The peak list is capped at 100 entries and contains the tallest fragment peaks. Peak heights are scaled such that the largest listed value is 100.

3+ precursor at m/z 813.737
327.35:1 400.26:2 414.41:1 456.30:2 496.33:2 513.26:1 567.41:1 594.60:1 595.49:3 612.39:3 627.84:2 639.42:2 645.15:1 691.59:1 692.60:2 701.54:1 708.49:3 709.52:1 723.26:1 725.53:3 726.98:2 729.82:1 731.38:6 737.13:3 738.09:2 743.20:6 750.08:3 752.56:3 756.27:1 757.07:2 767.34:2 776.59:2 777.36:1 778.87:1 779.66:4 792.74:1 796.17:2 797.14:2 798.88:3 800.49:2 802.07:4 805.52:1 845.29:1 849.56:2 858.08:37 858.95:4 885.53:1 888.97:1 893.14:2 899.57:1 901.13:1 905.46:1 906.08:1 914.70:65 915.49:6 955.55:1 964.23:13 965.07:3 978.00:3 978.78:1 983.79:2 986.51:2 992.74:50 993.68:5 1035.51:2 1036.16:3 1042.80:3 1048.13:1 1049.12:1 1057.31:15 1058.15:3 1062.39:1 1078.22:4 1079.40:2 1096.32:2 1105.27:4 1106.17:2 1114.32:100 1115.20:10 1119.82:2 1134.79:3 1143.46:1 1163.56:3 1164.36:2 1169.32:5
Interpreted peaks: 639.42 [y5]; 752.56 [y6 +I]; 627.84 [y10^2]; 692.60 [y11^2 +E]; 750.08 [y12^2 +D]; 858.08 [y14^2 +SE]; 914.70 [y15^2 +I]; 964.23 [y16^2 +V]; 992.74 [y17^2 +G]; 1057.31 [y18^2 +E]; 1114.32 [y19^2 +N]; 1163.56 [y20^2 +V]; 456.30 [b4]; 612.39 [b6 +GV]; 725.53 [b7 +I]; 708.49 [b7-NH3]; 709.52 [b7-NH3 iso1]
Candidate: LVNEGVISEDEMHSFIEQVQK(+8) (near certain)
Modifications: a heavy SILAC label on K21 | Explained intensity: 67% | Protein: 2-oxoglutarate dehydrogenase E1 component (odhA, A6QGW6) | Position in protein: 489-509 | Taxon: Staphylococcus aureus | Observed mass: 2438.189 Da

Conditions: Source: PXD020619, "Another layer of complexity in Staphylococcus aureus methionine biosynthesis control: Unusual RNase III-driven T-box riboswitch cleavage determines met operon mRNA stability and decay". Biological source: Staphylococcus aureus subsp. aureus str. Newman. Proteins were proteolysed with trypsin. Fragmentation was carried out by CID. Fragment tolerance: 0.5 m/z.